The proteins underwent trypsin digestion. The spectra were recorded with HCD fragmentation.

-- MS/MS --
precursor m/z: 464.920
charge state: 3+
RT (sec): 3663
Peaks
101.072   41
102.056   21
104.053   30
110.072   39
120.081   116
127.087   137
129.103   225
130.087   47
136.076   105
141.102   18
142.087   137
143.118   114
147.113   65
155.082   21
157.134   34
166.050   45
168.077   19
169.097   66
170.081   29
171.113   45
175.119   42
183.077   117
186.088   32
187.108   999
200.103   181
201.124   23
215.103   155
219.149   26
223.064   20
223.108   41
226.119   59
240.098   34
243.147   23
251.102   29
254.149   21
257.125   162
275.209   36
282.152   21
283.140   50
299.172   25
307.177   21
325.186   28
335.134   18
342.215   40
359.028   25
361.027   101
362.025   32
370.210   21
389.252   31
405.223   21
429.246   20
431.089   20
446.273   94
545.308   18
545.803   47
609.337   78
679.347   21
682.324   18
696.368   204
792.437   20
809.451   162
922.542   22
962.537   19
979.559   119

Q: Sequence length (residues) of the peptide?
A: 13 residues long.

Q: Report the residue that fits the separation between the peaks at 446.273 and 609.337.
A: The residue matching the gap of 163.064 is tyrosine (Y), residue mass 163.063.

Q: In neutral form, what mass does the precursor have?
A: The m/z less the proton mass (1.00728), all multiplied by 3, is 1391.738 Da.

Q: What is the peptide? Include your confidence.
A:
1) DVAQGILSYGNKK | 99%

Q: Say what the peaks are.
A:
immonium Q: 101.072
y1-H2O: 129.103
y1-NH3: 130.087
immonium Y: 136.076
internal VA-CO: 143.118
y1: 147.113
internal VA: 171.113
internal QG: 186.088
a2: 187.108
internal AQ: 200.103
internal LS: 201.124
b2: 215.103
internal SY-CO: 223.108
internal NK: 243.147
internal SY: 251.102
internal AQG: 257.125
y2: 275.209
internal VAQ: 299.172
internal YGN: 335.134
internal AQGI: 370.210
y3: 389.252
y4-NH3: 429.246
y4: 446.273
y10-H2O 2+: 545.308
y10-NH3 2+: 545.803
y5: 609.337
y6-NH3: 679.347
y6: 696.368
y7: 809.451
y8: 922.542
y9-NH3: 962.537
y9: 979.559

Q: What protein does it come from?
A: Granzyme H (GZMH, P20718), residues 210 to 222.